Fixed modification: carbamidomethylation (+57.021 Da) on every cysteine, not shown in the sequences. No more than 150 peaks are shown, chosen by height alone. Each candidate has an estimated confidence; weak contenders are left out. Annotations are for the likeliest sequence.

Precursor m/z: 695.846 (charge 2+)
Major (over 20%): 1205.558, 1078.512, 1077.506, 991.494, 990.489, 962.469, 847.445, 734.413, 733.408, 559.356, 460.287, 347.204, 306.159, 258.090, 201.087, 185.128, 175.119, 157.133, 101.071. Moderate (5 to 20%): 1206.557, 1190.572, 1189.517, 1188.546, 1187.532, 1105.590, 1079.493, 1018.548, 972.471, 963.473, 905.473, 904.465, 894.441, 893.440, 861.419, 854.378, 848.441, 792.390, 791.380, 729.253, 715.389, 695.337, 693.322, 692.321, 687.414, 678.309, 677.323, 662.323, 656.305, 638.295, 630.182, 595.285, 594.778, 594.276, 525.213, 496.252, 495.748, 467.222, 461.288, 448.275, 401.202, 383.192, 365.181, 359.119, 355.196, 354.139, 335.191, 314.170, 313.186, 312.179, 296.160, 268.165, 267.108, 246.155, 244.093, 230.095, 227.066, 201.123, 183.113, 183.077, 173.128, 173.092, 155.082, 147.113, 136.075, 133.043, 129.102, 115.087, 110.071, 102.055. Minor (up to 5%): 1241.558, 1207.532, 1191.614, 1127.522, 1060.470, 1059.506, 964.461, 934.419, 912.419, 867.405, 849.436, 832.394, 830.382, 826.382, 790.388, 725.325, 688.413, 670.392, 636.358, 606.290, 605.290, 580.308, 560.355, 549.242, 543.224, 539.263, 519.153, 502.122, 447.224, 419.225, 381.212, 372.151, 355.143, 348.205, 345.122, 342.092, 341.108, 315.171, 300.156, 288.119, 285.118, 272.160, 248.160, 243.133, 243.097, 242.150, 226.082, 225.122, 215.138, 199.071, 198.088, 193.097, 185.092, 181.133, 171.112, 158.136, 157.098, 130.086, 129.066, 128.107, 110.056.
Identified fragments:
147.113  y1
248.160  y2
335.191  y3
448.275  y4
636.358  y6
733.408  y7
893.440  y8
447.224  y8^2+
990.489  y9
495.748  y9^2+
539.263  y10^2+
201.087  b2
314.170  b3
401.202  b4
129.102  y1-H2O
130.086  y1-NH3
972.471  y9-H2O
1059.506  y10-H2O
183.077  b2-H2O
296.160  b3-H2O
383.192  b4-H2O
102.055  a1
173.092  a2
272.160  internal ALS
345.122  internal SPC
355.143  internal PCP
543.224  internal PCPST
656.305  internal PCPSTI
133.043  imm. C(cam)
315.171  b3 13C
496.252  y9^2+ 13C
734.413  y7 13C
894.441  y8 13C
991.494  y9 13C
Proposed sequence: EALSPCPSTISTK
Confidence: 99%
Chemical formula: C58H99N15O22S
Intensity explained: 33%
Backbone bonds with an ion: 10 of 12
From protein: Calmodulin-regulated spectrin-associated protein 2 (Camsap2, Q8C1B1)
Residues: 644-656
Taxon: Mus musculus
Observed mass: 1389.677 Da

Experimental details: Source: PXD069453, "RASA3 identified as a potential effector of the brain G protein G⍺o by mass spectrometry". The sample derives from Mus musculus. The study asks whether activated Gαo directly binds effector proteins in the brain. Gαo complexes were immunopurified from mouse brain lysates pretreated with GDP or GTPγS, with control IgG immunoprecipitations as negative controls, in triplicate, and analysed by LC-MS/MS to find proteins enriched with active Gαo. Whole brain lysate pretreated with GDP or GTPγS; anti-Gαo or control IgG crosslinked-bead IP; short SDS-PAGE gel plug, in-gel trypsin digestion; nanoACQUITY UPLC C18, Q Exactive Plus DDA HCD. Recorded for this sample: material: whole brain lysate immunoprecipitate; treatment: anti-Gαo IP, GDP; dose: 100 µM nucleotide; extract: gel plug in-gel tryptic digest. The protease here was trypsin. The data come from Q Exactive Plus.